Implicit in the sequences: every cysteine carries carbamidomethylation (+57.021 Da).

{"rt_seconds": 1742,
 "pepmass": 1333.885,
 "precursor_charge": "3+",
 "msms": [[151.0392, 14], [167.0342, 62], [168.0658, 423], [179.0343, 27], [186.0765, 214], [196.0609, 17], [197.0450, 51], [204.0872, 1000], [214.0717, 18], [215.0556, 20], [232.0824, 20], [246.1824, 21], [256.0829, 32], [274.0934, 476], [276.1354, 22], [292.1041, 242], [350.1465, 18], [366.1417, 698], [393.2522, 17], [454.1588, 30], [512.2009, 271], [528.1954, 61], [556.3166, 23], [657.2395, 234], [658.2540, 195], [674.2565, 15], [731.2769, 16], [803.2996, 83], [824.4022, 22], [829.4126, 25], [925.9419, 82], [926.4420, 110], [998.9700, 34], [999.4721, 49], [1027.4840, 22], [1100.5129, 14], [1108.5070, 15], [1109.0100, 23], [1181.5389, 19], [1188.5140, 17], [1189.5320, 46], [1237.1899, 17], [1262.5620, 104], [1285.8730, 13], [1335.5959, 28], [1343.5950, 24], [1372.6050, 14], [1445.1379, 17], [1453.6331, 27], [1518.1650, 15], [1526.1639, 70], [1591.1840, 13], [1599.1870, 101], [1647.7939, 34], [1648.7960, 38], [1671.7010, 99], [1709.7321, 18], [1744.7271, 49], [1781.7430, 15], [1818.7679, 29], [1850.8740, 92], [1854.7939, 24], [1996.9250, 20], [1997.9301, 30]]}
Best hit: LAFQNMN[Glycan:HexNAc4Hex5Fuc1NeuAc2]GSEYFVK via the M+1 peak
P(correct): 0.90
Mods: an N-glycan of composition HexNAc4Hex5Fuc1NeuAc2 on N7
Calculated monoisotopic mass: 3997.6066 Da
Backbone bonds with an ion: 4 of 13
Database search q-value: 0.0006
Fragment ions: HexNAc-2H2O at 168.0658, HexNAc-H2O at 186.0765, HexNAc at 204.0872, y2 at 246.1824, NeuAc-H2O at 274.0934, FQ internal at 276.1354, NeuAc at 292.1041, HexHexNAc at 366.1417, y3 at 393.2522, HexHexNAcFuc at 512.2009, Hex2HexNAc at 528.1954, y4 at 556.3166, HexHexNAcNeuAc at 657.2395, Y0++ at 824.4022, y7 at 829.4126, Y1++ at 925.9419, Y1++ isotope at 926.4420, Y1+Fuc++ at 998.9700, Y1+Fuc++ isotope at 999.4721, Y2++ at 1027.4840, Y2+Fuc++ at 1100.5129, Y3++ at 1108.5070, Y3++ isotope at 1109.0100, Y4++ at 1189.5320, Y0 at 1647.7939, Y0 isotope at 1648.7960, Y1 at 1850.8740, Y1+Fuc at 1996.9250, Y1+Fuc isotope at 1997.9301

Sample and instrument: The material is from Homo sapiens. Conditions of this sample: extract: anti-MSLN affinity-purified shed MSLN, trypsin digest; fraction: pooled fractions. The proteins had been digested by trypsin. Acquired on Orbitrap Fusion.